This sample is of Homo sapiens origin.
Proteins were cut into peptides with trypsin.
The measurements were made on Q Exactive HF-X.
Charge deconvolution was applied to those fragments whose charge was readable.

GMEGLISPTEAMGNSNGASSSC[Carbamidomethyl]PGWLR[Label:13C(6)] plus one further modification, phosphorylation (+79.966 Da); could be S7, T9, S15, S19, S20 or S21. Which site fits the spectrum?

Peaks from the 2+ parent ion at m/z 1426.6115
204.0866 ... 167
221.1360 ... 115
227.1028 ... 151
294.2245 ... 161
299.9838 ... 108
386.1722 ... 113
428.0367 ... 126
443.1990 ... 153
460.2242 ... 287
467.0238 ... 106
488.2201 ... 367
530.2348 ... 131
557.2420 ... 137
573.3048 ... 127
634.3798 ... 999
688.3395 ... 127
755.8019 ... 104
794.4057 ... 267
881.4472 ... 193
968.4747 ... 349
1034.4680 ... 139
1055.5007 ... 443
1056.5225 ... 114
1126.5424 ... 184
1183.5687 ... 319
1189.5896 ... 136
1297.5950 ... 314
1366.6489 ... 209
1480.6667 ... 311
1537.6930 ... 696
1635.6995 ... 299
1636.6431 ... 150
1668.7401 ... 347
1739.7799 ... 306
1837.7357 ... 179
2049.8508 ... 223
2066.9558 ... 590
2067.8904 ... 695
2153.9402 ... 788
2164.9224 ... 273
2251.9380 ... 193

y9 at 1055.5007, y11 at 1183.5687 and y12 at 1297.5950 can be explained by S15 but not by S19. Putting the modification on S15 matches y8 at 968.4747, y9 at 1055.5007 and y11 at 1183.5687; putting it on S20 does not. S15 fits y15 at 1635.6995 and y17 at 1837.7357; the alternative, T9, fails to. The residue carrying it is S15: GMEGLISPTEAMGNS[Phospho]NGASSSC[Carbamidomethyl]PGWLR[Label:13C(6)].

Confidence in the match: secure
Fragment annotation: {"294.2245": "y2", "634.3798": "y5", "794.4057": "y6", "881.4472": "y7", "968.4747": "y8", "1055.5007": "y9", "1126.5424": "y10", "1183.5687": "y11", "1297.5950": "y12", "1635.6995": "y15", "1837.7357": "y17", "2164.9224": "y20", "2251.9380": "y21", "488.2201": "b5", "688.3395": "b7", "1366.6489": "y13-H3PO4", "1480.6667": "y14-H3PO4", "1537.6930": "y15-H3PO4", "1668.7401": "y16-H3PO4", "1739.7799": "y17-H3PO4", "2049.8508": "y19-H2O", "2153.9402": "y21-H3PO4", "460.2242": "a5"}